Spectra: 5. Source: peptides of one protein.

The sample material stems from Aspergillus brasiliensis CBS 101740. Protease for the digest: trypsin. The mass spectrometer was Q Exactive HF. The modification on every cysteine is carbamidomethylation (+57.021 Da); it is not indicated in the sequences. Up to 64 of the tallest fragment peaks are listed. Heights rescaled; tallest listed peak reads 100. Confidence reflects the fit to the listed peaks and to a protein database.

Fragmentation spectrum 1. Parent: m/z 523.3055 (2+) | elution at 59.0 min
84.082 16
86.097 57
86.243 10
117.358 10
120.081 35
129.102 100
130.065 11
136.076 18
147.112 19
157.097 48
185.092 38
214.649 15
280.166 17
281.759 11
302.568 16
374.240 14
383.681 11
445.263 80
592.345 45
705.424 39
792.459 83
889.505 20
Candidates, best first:
1. GVPSLFANIK: 99%
Ions assigned: 84.082 = Imm-K-NH3 | 86.097 = Imm-L/I | 120.081 = Imm-F | 129.102 = a2 | 147.112 = y1 | 157.097 = b2 | 185.092 = internal PS | 374.240 = y3 | 445.263 = y8++ | 592.345 = y5 | 705.424 = y6 | 792.459 = y7 | 889.505 = y8

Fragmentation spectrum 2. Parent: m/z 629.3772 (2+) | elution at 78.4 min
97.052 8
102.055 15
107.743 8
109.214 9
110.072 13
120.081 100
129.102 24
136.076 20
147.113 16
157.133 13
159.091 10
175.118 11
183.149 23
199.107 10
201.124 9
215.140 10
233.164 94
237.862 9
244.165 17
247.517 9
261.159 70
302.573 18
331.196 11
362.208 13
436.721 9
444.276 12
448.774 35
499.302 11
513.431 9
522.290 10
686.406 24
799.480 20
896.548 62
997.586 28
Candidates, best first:
1. FLTPLLELSPK: 99%
Ions assigned: 102.055 = Imm-E | 120.081 = Imm-F | 129.102 = y1-H2O | 147.113 = y1 | 199.107 = internal TP | 201.124 = internal LS | 215.140 = internal LT | 233.164 = a2 | 244.165 = y2 | 261.159 = b2 | 331.196 = y3 | 362.208 = b3 | 444.276 = y4 | 448.774 = y8++ | 499.302 = y9++ | 686.406 = y6 | 799.480 = y7 | 896.548 = y8 | 997.586 = y9

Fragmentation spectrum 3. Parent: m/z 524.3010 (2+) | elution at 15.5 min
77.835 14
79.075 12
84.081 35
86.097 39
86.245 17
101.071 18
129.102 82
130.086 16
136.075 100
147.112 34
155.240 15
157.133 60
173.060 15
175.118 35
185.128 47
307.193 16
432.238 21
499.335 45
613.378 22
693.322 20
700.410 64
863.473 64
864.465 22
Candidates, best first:
1. ALYSNPVKR: 99%
Ions assigned: 84.081 = Imm-K-NH3 | 86.097 = Imm-L/I | 136.075 = Imm-Y | 157.133 = a2 | 175.118 = y1 | 185.128 = b2 | 307.193 = y5++ | 432.238 = y7++ | 499.335 = y4 | 613.378 = y5 | 700.410 = y6 | 863.473 = y7

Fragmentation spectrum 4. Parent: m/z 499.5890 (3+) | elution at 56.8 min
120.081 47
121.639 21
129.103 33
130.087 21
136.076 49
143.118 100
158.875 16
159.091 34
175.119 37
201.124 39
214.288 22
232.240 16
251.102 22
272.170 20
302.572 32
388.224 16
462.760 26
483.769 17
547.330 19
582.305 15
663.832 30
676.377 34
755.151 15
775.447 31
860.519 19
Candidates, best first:
1. AVYDSWVEKFPR: 99%
Ions assigned: 120.081 = Imm-F | 136.076 = Imm-Y | 143.118 = a2 | 159.091 = Imm-W | 175.119 = y1 | 272.170 = y2 | 388.224 = y6++ | 547.330 = y4 | 582.305 = y9++ | 663.832 = y10++ | 676.377 = y5 | 775.447 = y6

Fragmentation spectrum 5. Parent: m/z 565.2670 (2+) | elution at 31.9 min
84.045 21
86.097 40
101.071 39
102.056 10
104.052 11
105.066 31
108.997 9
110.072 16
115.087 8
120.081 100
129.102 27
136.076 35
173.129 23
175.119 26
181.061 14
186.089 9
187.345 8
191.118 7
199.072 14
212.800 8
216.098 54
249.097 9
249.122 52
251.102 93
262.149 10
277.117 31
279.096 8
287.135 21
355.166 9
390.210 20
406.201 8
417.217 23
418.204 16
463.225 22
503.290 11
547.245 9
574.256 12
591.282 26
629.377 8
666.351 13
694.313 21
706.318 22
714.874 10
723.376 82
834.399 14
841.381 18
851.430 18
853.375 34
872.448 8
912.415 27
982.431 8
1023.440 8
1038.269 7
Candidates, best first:
1. DYQGYIQSR: 99%
Ions assigned: 84.045 = Imm-Q-NH3 | 86.097 = Imm-L/I | 101.071 = Imm-Q | 136.076 = Imm-Y | 175.119 = y1 | 251.102 = a2 | 262.149 = y2 | 279.096 = b2 | 390.210 = y3 | 417.217 = y7-H2O++ | 503.290 = y4 | 666.351 = y5 | 723.376 = y6 | 834.399 = y7-NH3 | 851.430 = y7

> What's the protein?
Uncharacterized protein (ASPBRDRAFT_147034, A0A1L9UST2).

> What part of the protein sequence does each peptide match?
DYQGYIQSR (126-134), AVYDSWVEKFPR (277-288), GVPSLFANIK (320-329), ALYSNPVKR (330-338), FLTPLLELSPK (654-664).

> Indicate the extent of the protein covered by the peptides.
The sequence coverage is 51 of 833 residues, equal to 6%.